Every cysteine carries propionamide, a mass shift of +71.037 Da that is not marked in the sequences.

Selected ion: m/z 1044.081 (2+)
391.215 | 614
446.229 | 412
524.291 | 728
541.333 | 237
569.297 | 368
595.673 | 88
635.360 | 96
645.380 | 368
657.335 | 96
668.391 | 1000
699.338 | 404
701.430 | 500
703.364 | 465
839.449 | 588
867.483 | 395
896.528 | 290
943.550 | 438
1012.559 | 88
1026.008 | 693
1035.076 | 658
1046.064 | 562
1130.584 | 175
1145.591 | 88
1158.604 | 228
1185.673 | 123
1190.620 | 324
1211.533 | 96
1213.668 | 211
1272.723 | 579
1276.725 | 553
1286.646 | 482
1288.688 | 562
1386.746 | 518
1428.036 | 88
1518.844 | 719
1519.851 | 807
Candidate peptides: {"NALGNVFVSELLETLAQLR": "strong"}
PTMs: none; Formula: C93H155N25O29; Explained intensity: 35%; Cleavages seen: 5 of 18; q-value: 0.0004; Protein: Enoyl-CoA hydratase domain-containing protein 2, mitochondrial (ECHDC2, Q86YB7); Residues: 54-72; Species: Homo sapiens; Observed mass: 2086.147 Da; Order not shown by the fragments: N1-V6, F7-V8, E10-L11, L12-E13, T14-R19
Ions assigned:
391.215 | 614 unassigned
446.229 | 412 unassigned
524.291 | 728 unassigned
541.333 | 237 unassigned
569.297 | 368 b6
595.673 | 88 unassigned
635.360 | 96 unassigned
645.380 | 368 unassigned
657.335 | 96 unassigned
668.391 | 1000 unassigned
699.338 | 404 b7-NH3
701.430 | 500 y6
703.364 | 465 unassigned
839.449 | 588 unassigned
867.483 | 395 unassigned
896.528 | 290 unassigned
943.550 | 438 y8
1012.559 | 88 unassigned
1026.008 | 693 unassigned
1035.076 | 658 precursor-H2O++
1046.064 | 562 unassigned
1130.584 | 175 unassigned
1145.591 | 88 unassigned
1158.604 | 228 unassigned
1185.673 | 123 y10
1190.620 | 324 unassigned
1211.533 | 96 unassigned
1213.668 | 211 unassigned
1272.723 | 579 y11
1276.725 | 553 unassigned
1286.646 | 482 unassigned
1288.688 | 562 unassigned
1386.746 | 518 b13
1428.036 | 88 unassigned
1518.844 | 719 y13
1519.851 | 807 y13 isotope

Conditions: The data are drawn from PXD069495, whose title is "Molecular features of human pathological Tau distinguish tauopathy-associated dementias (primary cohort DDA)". Species: Homo sapiens. The sample: material: cerebral cortex; clinical group: Alzheimer disease; extract: sarkosyl-insoluble fraction. Proteolysis was carried out with trypsin. Data acquired on timsTOF Pro.